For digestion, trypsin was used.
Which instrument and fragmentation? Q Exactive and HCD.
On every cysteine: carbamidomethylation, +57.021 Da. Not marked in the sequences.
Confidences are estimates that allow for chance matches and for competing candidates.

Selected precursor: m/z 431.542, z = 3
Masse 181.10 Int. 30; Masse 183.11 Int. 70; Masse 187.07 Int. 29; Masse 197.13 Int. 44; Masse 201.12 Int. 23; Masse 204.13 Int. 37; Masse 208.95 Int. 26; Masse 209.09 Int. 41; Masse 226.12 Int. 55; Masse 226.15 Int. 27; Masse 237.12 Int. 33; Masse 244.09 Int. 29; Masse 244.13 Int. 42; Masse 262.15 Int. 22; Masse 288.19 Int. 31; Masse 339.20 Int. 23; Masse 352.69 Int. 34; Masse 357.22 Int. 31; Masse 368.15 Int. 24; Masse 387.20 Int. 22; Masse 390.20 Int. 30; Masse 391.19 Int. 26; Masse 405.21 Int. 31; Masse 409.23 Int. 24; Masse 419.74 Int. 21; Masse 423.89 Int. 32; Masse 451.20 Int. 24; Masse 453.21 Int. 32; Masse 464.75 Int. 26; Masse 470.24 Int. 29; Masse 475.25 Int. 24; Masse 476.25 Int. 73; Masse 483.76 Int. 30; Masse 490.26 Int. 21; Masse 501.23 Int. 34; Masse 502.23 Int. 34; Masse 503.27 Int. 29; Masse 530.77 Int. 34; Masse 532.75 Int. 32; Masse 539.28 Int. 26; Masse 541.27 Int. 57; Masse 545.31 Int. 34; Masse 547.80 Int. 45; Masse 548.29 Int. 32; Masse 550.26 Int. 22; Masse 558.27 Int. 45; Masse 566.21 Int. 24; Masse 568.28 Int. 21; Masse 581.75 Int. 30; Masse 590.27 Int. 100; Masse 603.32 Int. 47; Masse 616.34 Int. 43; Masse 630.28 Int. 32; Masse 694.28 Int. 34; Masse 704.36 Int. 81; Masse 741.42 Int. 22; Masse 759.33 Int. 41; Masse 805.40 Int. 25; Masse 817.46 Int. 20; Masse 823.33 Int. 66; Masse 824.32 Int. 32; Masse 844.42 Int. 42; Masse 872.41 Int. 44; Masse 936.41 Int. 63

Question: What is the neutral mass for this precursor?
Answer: 1291.604 Da, which is the difference m/z − 1.00728 multiplied by 3.

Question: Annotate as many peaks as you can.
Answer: 201.12 [a2]; 339.20 [b3-H2O]; 357.22 [b3]; 387.20 [y3-CH4SO]; 451.20 [y3]; 532.75 [y8^2]; 558.27 [y9-CH4SO^2]; 581.75 [y9-NH3^2]; 590.27 [y9^2]; 630.28 [y5-CH4SO]; 694.28 [y5]; 759.33 [y6-CH4SO]; 823.33 [y6]; 872.41 [y7-CH4SO]; 936.41 [y7]

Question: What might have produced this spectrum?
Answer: IDKLEQDM[+15.9949]ER
P(correct): 0.99

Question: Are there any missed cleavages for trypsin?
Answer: 1, located after K3.